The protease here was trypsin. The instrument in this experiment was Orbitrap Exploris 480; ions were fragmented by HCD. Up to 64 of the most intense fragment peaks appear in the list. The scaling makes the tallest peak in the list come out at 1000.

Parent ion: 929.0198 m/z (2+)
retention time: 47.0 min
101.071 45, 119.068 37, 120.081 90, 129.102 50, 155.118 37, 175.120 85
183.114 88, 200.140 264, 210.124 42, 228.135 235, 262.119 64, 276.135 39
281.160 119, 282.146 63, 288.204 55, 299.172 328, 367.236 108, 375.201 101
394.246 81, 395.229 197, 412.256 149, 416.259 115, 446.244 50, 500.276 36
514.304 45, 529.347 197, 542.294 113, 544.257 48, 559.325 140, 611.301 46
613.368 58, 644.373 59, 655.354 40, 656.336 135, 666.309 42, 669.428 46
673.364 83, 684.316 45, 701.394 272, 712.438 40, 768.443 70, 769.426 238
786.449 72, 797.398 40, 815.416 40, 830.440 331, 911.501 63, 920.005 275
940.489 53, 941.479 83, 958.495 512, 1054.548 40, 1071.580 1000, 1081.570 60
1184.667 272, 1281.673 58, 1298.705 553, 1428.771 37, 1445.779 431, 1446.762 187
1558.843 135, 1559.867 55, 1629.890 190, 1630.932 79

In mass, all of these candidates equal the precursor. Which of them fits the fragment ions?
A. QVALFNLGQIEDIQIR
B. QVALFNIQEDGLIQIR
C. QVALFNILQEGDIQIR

Answer: C

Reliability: high
Labelled peaks: y1 +R 175.120; y2 +I 288.204; y3 +Q 416.259; y4 +I 529.347; y5 +D 644.373; y6 +G 701.394; y7 +E 830.440; y8 +Q 958.495; y9 +L 1071.580; y10 +I 1184.667; y11 +N 1298.705; y12 +F 1445.779; y13 +L 1558.843; y14 +A 1629.890; b2 +QV 228.135; b3 +A 299.172; b4 +L 412.256; b5 +F 559.325; b6 +N 673.364; b7 +I 786.449; y8-H2O 940.489; y8-NH3 941.479; y9-NH3 1054.548; y11-NH3 1281.673; y12-NH3 1428.771; b2-H2O 210.124; b3-H2O 281.160; b3-NH3 282.146; b4-H2O 394.246; b4-NH3 395.229; b5-NH3 542.294; b6-H2O 655.354; b6-NH3 656.336; b7-H2O 768.443; b7-NH3 769.426; a1 101.071; a2 200.140; precursor-H2O++ 920.005; FN internal 262.119; LFN internal 375.201; F immonium 120.081